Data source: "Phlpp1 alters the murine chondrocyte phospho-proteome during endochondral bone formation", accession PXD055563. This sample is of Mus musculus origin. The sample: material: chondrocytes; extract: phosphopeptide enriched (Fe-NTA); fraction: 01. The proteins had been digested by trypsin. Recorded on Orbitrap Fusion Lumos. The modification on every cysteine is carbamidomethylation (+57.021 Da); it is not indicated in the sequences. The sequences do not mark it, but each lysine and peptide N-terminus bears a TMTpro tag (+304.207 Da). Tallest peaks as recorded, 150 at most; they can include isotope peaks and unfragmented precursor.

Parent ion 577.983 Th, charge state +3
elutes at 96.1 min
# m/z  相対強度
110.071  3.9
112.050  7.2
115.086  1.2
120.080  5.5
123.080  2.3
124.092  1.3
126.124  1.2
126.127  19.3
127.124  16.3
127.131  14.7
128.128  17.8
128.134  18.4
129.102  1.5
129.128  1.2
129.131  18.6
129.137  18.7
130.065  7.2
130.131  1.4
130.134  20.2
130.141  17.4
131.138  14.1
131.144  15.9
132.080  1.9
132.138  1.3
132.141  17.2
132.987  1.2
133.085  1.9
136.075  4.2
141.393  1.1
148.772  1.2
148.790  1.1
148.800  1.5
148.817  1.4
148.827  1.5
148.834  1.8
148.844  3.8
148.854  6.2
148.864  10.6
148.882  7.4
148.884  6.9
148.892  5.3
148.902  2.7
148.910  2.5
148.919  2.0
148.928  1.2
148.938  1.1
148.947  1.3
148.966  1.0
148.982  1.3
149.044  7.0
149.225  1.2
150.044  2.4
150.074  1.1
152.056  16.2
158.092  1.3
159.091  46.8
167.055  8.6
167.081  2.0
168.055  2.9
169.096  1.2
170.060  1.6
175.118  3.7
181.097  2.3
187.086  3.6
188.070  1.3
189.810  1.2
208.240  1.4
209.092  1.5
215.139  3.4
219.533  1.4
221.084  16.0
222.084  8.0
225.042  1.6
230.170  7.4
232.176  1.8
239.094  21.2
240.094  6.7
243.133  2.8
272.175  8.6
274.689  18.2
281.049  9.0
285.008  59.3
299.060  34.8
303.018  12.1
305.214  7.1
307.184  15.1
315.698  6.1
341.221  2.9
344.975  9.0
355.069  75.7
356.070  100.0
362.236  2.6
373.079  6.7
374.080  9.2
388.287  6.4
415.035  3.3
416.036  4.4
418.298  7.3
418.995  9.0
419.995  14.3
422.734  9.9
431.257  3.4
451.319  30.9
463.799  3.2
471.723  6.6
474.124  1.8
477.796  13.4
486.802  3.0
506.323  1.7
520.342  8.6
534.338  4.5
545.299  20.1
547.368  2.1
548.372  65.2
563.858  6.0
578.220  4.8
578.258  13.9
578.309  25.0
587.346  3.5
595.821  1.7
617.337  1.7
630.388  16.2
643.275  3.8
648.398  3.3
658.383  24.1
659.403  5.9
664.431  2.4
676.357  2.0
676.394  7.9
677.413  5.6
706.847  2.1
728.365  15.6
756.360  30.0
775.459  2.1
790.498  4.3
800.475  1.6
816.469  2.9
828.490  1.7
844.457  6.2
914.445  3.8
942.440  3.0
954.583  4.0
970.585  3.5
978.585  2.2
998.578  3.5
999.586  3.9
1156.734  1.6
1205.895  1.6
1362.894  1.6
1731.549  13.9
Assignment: GS[+79.9663]NIWLEPK (confident)
Mods: phosphorylation on S2
Explained intensity: 38%
Cleavages seen: 7 of 8
Source protein: Rab11 family-interacting protein 5 (Rab11fip5, Q6ZQ33)
Protein positions: 727-735
Species: Mus musculus
Stretches of unproven order: S2-N3
Peak labels:
- 451.319: y1
- 548.372: y2
- 274.689: y2²⁺
- 677.413: y3
- 790.498: y4
- 362.236: b1
- 643.275: b3
- 756.360: b4
- 942.440: b5
- 659.403: y3-H2O
- 431.257: b2-H3PO4
- 545.299: b3-H3PO4
- 658.383: b4-H3PO4
- 844.457: b5-H3PO4
- 728.365: a4
- 914.445: a5
- 159.091: W immonium
- 305.214: cleaved tag
- 126.124: tag reporter
- 126.127: tag reporter
- 127.124: tag reporter
- 127.131: tag reporter
- 128.128: tag reporter
- 128.134: tag reporter
- 129.128: tag reporter
- 129.131: tag reporter
- 129.137: tag reporter
- 130.131: tag reporter
- 130.134: tag reporter
- 130.141: tag reporter
- 131.138: tag reporter
- 131.144: tag reporter
- 132.138: tag reporter
- 132.141: tag reporter